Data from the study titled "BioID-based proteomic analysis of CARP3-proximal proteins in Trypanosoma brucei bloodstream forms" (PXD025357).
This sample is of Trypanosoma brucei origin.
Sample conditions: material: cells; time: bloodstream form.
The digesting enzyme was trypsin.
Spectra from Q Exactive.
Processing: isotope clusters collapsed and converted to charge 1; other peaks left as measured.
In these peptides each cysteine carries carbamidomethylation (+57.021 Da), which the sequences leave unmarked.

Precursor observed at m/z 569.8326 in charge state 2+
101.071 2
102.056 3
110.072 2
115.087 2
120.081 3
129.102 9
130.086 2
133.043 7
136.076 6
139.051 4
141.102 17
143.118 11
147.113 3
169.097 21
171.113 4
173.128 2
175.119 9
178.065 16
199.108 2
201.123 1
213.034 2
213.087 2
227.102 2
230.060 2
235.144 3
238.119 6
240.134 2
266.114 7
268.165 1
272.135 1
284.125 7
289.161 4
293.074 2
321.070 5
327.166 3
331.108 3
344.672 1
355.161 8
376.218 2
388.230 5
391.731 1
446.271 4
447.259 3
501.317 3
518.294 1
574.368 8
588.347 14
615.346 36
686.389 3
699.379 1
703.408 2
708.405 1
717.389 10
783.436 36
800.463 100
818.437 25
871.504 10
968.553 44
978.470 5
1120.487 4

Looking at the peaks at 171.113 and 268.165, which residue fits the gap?
Peak-to-peak difference 97.052; matches proline (P), residue mass 97.053.

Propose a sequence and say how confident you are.
1. AVPAPESAIKR, probability 99%

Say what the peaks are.
175.119 = y1, 574.368 = y5, 703.408 = y6, 800.463 = y7, 871.504 = y8, 968.553 = y9, 171.113 = b2, 268.165 = b3, 686.389 = y6-NH3, 783.436 = y7-NH3, 391.731 = y7-H2O^2, 818.437 = b9-H2O, 143.118 = a2, 141.102 = int(PA-CO), 169.097 = int(PA), 199.108 = int(PE-CO), 227.102 = int(PE), 102.056 = imm(E)

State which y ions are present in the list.
y1, y5, y6, y7, y8 and y9.

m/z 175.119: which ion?
The ion at m/z 175.119 is y1, corresponding to the last residue (R), charge 1+.